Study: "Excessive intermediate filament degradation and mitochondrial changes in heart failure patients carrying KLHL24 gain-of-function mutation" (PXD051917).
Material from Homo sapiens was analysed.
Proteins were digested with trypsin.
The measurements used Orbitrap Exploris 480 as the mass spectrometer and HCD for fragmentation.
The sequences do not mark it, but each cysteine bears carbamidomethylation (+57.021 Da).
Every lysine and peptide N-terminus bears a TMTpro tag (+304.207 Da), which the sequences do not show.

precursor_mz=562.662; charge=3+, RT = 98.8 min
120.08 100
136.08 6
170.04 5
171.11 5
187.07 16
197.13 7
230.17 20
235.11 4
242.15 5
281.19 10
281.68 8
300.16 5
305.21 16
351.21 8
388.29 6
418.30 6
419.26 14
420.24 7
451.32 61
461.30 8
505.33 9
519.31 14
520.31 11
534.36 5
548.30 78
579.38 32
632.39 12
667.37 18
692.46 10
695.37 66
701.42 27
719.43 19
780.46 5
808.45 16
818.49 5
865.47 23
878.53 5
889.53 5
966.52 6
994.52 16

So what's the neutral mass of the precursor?
(m/z − 1.00728) × 3 = 1684.964 Da.

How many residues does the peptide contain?
9 residues long.

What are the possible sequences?
NEFLGELQK (99%)

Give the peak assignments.
120.08 (imm. F) | 548.30 (b2) | 695.37 (b3) | 451.32 (y1) | 579.38 (y2) | 865.47 (b5) | 667.37 (a3) | 305.21 (whole tag) | 994.52 (b6) | 808.45 (b4) | 187.07 (internal-GE) | 419.26 (b1) | 520.31 (a2) | 692.46 (y3) | 281.68 (y2-NH3²⁺) | 966.52 (a6) | 171.11 (internal-LG) | 780.46 (a4) | 878.53 (y5) | 242.15 (internal-LQ) | 300.16 (internal-LGE)

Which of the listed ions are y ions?
y1, y2, y3 and y5.

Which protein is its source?
Septin-6 (SEPTIN6, Q14141), residues 329 to 337 (shared; other genes: 1).